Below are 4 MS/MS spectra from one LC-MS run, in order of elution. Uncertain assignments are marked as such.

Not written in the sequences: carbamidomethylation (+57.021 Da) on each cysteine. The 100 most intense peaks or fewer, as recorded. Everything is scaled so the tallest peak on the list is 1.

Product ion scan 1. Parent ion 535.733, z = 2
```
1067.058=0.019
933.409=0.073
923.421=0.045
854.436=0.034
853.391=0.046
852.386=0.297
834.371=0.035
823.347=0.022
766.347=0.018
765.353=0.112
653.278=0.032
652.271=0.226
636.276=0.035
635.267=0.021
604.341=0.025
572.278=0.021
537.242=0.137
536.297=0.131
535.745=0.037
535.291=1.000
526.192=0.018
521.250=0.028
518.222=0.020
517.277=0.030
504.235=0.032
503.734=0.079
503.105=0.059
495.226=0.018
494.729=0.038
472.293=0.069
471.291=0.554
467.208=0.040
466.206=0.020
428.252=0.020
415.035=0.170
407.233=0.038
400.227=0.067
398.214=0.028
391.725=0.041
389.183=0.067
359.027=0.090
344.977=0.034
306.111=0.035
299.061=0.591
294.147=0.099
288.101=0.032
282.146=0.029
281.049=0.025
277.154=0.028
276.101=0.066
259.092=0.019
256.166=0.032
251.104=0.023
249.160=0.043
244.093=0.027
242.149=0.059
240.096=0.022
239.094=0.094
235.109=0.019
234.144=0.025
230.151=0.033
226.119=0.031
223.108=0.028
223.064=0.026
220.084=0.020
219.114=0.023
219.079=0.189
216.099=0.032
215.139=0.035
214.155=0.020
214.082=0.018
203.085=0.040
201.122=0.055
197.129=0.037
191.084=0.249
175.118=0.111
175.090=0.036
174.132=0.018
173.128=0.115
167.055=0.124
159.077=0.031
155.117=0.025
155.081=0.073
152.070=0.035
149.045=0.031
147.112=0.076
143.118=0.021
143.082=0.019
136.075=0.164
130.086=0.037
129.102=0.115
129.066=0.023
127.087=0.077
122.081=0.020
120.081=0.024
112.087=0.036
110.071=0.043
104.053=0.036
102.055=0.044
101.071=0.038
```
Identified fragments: 175.118 [y1], 466.206 [y3], 652.271 [y5], 765.353 [y6], 852.386 [y7], 923.421 [y8], 219.079 [b2], 306.111 [b3], 834.371 [y7-H2O], 155.081 [b2-CH4SO], 288.101 [b3-H2O], 191.084 [a2], 503.734 [parent-CH4SO(2+)], 101.071 [immonium Q], 104.053 [immonium M], 112.087 [immonium R-NH3], 220.084 [b2 isotope], 504.235 [parent-CH4SO(2+) isotope], 653.278 [y5 isotope], 853.391 [y7 isotope]
Peptide: M[Oxidation]ASIDAQM[Dioxidation]R
Match confidence: 0.90
Molecular formula: C40H71N13O17S2; Taxon: Marchantia polymorpha

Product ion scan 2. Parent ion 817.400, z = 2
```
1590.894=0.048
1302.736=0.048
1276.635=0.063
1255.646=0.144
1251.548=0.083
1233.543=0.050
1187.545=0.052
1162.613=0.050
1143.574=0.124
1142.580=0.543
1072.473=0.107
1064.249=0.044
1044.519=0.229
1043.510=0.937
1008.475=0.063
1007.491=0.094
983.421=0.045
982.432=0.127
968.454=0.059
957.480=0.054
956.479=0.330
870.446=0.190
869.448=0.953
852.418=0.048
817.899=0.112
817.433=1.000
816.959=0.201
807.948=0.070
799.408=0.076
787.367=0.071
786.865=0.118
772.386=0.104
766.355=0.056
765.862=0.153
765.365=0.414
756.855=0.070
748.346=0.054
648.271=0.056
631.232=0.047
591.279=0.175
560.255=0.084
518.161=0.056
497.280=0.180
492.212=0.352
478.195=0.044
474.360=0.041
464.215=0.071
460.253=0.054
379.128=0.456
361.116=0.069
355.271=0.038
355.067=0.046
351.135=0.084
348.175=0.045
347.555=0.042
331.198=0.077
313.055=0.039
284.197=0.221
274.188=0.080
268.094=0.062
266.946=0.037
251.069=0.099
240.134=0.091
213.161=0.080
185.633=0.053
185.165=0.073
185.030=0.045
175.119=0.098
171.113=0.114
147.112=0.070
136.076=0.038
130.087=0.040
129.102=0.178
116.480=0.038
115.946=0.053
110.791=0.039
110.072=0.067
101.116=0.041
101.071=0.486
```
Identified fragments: 175.119 [y1], 274.188 [y2], 460.253 [y4], 869.448 [y8], 956.479 [y9], 1043.510 [y10], 1142.580 [y11], 251.069 [b2], 379.128 [b3], 492.212 [b4], 591.279 [b5], 852.418 [y8-NH3], 361.116 [b3-H2O], 351.135 [a3], 464.215 [a4], 185.165 [IV-CO internal], 213.161 [IV internal], 101.071 [immonium Q], 870.446 [y8 isotope], 957.480 [y9 isotope], 1044.519 [y10 isotope], 1143.574 [y11 isotope]
Peptide: M[Dioxidation]SQIVSSPPNTGEVR
Match confidence: 0.85
Other contenders: something else (prob. 0.15)
Molecular formula: C66H112N20O26S; Taxon: Marchantia polymorpha

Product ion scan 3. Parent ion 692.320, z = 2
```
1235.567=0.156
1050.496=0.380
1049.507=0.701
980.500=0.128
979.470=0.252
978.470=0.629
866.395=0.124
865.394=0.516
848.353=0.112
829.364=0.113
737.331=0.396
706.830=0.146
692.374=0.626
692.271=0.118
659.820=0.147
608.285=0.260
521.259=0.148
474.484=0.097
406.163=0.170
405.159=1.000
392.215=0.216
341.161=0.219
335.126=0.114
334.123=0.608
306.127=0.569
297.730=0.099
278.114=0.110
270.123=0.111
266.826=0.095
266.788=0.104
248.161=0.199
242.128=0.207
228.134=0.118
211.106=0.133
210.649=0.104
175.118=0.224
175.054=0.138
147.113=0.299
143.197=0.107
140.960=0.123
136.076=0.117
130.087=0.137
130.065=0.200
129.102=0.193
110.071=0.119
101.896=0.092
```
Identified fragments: 147.113 [y1], 248.161 [y2], 392.215 [y4], 521.259 [y5], 608.285 [y6], 737.331 [y7], 865.394 [y8], 978.470 [y9], 1049.507 [y10], 1235.567 [y11], 334.123 [b2], 405.159 [b3], 129.102 [y1-H2O], 130.087 [y1-NH3], 848.353 [y8-NH3], 270.123 [b2-CH4SO], 341.161 [b3-CH4SO], 306.127 [a2], 659.820 [parent-CH4SO(2+)], 335.126 [b2 isotope], 406.163 [b3 isotope], 866.395 [y8 isotope], 979.470 [y9 isotope]
Peptide: M[Oxidation]WALQESEGSTK selected as M+1
Match confidence: 0.65
Other contenders: MW[Oxidation]ALQESEGSTK selected as M+1 (prob. 0.35)
Taxon: Marchantia polymorpha

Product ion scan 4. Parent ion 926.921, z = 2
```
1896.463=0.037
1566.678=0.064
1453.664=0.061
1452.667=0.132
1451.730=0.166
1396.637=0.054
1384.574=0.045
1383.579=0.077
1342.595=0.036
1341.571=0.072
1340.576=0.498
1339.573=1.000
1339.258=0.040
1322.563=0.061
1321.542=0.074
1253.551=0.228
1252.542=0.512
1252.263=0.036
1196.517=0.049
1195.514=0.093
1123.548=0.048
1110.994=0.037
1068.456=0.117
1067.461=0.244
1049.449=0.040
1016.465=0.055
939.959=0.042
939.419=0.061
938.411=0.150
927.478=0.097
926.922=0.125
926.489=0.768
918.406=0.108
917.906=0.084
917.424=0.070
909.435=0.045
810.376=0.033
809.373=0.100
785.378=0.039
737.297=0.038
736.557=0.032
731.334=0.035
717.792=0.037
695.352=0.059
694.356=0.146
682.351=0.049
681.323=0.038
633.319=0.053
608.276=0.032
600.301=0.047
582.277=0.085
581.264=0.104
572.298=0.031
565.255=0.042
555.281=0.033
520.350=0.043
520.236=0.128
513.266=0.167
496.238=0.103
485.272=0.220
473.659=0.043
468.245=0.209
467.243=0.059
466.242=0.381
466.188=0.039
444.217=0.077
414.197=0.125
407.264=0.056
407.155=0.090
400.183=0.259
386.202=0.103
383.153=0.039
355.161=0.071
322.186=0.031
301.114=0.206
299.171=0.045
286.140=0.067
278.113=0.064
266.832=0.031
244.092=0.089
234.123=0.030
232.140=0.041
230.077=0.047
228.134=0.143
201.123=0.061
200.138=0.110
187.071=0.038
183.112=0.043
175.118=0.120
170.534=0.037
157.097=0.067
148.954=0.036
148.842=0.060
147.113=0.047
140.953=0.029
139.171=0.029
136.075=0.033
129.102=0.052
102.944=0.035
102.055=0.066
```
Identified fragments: 175.118 [y1], 322.186 [y2], 466.242 [y4], 581.264 [y5], 694.356 [y6], 809.373 [y7], 938.411 [y8], 1067.461 [y9], 1195.514 [y10], 1252.542 [y11], 1339.573 [y12], 1452.667 [y13], 1566.678 [y14], 157.097 [b2], 286.140 [b3], 400.183 [b4], 513.266 [b5], 600.301 [b6], 785.378 [b8], 1049.449 [y9-H2O], 1321.542 [y12-H2O], 1322.563 [y12-NH3], 383.153 [b4-NH3], 496.238 [b5-NH3], 582.277 [b6-H2O], 129.102 [a2], 485.272 [a5], 572.298 [a6], 917.424 [parent-H2O(2+)], 917.906 [parent-NH3(2+)], 183.112 [IS-H2O internal], 187.071 [GE internal], 200.138 [NI-CO internal], 201.123 [IS internal], 228.134 [NI internal], 244.092 [EN internal], 301.114 [GEN internal], 386.202 [ISGQ internal], 407.155 [DGSF internal], 414.197 [GENI internal], 102.055 [immonium E], 467.243 [y4 isotope], 810.376 [y7 isotope], 918.406 [parent-NH3(2+) isotope], 939.419 [y8 isotope], 1068.456 [y9 isotope], 1196.517 [y10 isotope], 1253.551 [y11 isotope], 1340.576 [y12 isotope], 1341.571 [y12 2nd isotope], 1453.664 [y13 isotope]
Peptide: VGENISGQEEDLDGSFR selected as M+1
Match confidence: 0.99
Molecular formula: C76H118N22O32; Taxon: Marchantia polymorpha

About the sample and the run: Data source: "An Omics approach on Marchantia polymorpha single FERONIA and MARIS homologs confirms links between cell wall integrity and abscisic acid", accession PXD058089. The sample is from Marchantia polymorpha. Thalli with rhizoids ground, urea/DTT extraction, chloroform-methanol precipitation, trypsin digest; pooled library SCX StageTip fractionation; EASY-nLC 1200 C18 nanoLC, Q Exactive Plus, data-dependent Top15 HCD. Recorded for this sample: run type: fraction series; material: thallus with rhizoids; pooled conditions: Tak-1, Tak-2, Mpfer-1, Mpmri-1; extract: strong cation exchange fractionation; fraction: SCX fraction 5. Proteins were digested with trypsin. Which instrument and fragmentation? Q Exactive Plus and HCD.